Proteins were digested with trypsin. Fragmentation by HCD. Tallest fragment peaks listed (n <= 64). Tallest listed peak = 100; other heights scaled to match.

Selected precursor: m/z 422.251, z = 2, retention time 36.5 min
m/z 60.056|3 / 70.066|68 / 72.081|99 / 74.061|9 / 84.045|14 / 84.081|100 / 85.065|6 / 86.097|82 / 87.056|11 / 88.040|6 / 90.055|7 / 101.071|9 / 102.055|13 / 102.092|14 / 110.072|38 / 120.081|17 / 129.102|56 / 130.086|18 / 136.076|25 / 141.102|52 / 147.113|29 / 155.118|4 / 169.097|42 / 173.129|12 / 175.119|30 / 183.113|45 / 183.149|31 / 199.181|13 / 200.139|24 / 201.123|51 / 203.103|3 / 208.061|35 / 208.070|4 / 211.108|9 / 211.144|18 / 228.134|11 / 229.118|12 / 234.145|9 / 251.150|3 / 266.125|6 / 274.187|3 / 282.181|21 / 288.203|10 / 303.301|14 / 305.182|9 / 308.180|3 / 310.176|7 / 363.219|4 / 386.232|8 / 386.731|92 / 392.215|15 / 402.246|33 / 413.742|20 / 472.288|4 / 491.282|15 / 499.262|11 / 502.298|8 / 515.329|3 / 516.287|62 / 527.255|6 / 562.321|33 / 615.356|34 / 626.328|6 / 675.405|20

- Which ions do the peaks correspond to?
  147.113 y(1) +K | 234.145 y(2) +S | 305.182 y(3) +A | 392.215 y(4) +S | 491.282 y(5) +V | 562.321 y(6) +A | 675.405 y(7) +L | 386.731 y(8)(2+) +P | 169.097 b(2) +AP | 282.181 b(3) +L | 129.102 y(1)-H2O | 130.086 y(1)-NH3 | 141.102 a(2) | 183.149 PL-CO internal | 211.144 PL internal | 70.066 P immonium | 72.081 V immonium | 84.081 K-NH3 immonium | 86.097 L/I immonium

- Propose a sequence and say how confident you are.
  APLAVSASK - 99%

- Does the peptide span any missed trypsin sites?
  None present.

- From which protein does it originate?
  DNA topoisomerase 2-binding protein 1 (Topbp1, Q6ZQF0), residues 1016 to 1024.